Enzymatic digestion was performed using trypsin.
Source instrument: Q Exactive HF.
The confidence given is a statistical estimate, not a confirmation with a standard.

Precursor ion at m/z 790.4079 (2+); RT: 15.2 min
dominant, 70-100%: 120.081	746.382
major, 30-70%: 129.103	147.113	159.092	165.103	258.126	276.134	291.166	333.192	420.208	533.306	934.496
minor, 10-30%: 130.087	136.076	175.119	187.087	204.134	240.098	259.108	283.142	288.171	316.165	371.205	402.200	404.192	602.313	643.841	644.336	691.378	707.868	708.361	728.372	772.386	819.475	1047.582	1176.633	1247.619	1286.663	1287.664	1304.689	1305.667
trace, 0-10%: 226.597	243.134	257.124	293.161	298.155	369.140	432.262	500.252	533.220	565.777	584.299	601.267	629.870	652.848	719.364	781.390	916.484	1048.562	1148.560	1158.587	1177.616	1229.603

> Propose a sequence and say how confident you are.
- FQQEIDKGTTVWK (99%)

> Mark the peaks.
immonium F = 120.081 | y1-H2O = 129.103 | y1-NH3 = 130.087 | y1 = 147.113 | immonium W = 159.092 | EI internal = 243.134 | QQ internal = 257.124 | b2-H2O = 258.126 | b2-NH3 = 259.108 | b2 = 276.134 | y2-NH3 = 316.165 | y2 = 333.192 | DKGT internal = 402.200 | b3 = 404.192 | y3 = 432.262 | y4 = 533.306 | b10-H2O²⁺ = 565.777 | y11-H2O²⁺ = 643.841 | y11-NH3²⁺ = 644.336 | y11²⁺ = 652.848 | y6 = 691.378 | y12-H2O²⁺ = 707.868 | b12-H2O²⁺ = 708.361 | y7 = 819.475 | y8-H2O = 916.484 | y8 = 934.496 | y9 = 1047.582 | b10 = 1148.560 | y10 = 1176.633 | b11-H2O = 1229.603 | b11 = 1247.619 | y11-H2O = 1286.663 | y11-NH3 = 1287.664 | y11 = 1304.689